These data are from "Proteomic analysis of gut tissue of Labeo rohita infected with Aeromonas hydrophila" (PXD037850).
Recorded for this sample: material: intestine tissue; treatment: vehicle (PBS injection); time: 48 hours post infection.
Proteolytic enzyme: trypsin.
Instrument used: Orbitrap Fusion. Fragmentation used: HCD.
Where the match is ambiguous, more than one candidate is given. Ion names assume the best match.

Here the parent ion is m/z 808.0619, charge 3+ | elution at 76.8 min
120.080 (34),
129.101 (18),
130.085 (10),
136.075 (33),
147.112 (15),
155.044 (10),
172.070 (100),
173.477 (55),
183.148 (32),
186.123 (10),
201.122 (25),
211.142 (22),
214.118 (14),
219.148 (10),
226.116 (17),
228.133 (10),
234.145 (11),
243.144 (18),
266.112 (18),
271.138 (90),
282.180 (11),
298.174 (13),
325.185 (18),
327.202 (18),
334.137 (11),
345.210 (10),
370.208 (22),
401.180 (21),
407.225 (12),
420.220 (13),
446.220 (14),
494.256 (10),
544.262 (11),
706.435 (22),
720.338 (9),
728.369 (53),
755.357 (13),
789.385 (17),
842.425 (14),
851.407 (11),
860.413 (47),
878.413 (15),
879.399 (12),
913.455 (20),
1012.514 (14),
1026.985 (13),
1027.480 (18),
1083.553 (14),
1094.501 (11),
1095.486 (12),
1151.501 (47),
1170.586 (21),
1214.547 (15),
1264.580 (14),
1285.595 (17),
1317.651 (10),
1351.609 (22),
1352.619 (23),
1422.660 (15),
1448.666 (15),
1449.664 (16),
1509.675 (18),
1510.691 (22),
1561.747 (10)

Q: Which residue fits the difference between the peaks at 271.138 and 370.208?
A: With a residue mass of 99.068, valine (V) matches the gap of 99.070.

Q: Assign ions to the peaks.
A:
172.07  b2
271.14  b3
860.41  y16^2
1151.50  y10
120.08  imm(F)
136.08  imm(Y)
183.15  int. PI-CO
201.12  int. IS
1352.62  y12 M+1
1351.61  y12
1510.69  y14 M+1
370.21  b4
211.14  int. PI
913.46  b9
1027.48  y19^2 M+1
1509.68  y14
129.10  y1-H2O
243.14  a3
878.41  y7
147.11  y1
1422.66  y13
1264.58  y11
214.12  int. NV
755.36  y14^2
420.22  y3
298.17  int. PIS
1026.99  y19^2
851.41  y16-H2O^2
334.14  int. FGE
1094.50  y9
234.15  y2
130.09  y1-NH3
155.04  b2-NH3
186.12  int. NV-CO
720.34  y5

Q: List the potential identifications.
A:
#1 GNVVFGEPISASLGTDGTHYWSK (confident)
Further peaks fit a co-eluting peptide: EGPYSINVLYADEEIPHSPYK, 3+, precursor 807.73. Ions: y3 407.23, y4 494.26, y6 728.37, y11 1285.60, y12 1448.67, y13 1561.75